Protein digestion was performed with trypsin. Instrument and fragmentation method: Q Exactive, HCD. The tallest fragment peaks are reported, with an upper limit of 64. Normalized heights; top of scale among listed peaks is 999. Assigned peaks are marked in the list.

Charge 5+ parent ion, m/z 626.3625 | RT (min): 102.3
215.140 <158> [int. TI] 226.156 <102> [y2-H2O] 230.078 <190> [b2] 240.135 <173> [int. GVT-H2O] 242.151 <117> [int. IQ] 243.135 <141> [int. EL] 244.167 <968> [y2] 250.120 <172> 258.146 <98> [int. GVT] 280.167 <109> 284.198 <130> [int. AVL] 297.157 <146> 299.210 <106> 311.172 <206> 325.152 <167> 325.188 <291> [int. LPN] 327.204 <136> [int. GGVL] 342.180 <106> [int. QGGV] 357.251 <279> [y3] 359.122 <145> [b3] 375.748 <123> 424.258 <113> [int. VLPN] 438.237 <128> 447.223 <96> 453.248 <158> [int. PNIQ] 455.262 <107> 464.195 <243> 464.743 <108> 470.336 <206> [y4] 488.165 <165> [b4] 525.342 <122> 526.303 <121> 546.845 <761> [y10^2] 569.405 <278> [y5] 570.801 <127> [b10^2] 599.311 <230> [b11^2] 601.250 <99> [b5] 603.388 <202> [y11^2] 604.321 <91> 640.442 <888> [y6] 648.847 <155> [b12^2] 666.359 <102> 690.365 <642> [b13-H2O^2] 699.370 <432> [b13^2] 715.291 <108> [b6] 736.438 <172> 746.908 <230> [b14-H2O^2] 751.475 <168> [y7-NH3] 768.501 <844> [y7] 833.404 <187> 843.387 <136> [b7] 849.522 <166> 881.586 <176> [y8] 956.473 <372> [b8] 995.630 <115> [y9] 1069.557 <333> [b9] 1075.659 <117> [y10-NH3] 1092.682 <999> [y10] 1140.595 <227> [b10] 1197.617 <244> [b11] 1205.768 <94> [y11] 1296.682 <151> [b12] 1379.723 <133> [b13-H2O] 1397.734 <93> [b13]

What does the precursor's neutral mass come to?
3126.776 Da [(m/z − 1.00728) × 5].

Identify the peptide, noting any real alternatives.
1) NDEELNKLLAGVTIAQGGVLPNIQAVLLPK (confidence 0.99)

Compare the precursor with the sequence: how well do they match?
Taking 626.3603 as the calculated m/z, the error equals +3.5 ppm.

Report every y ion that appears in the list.
y2, y3, y4, y5, y6, y7, y8, y9, y10 and y11.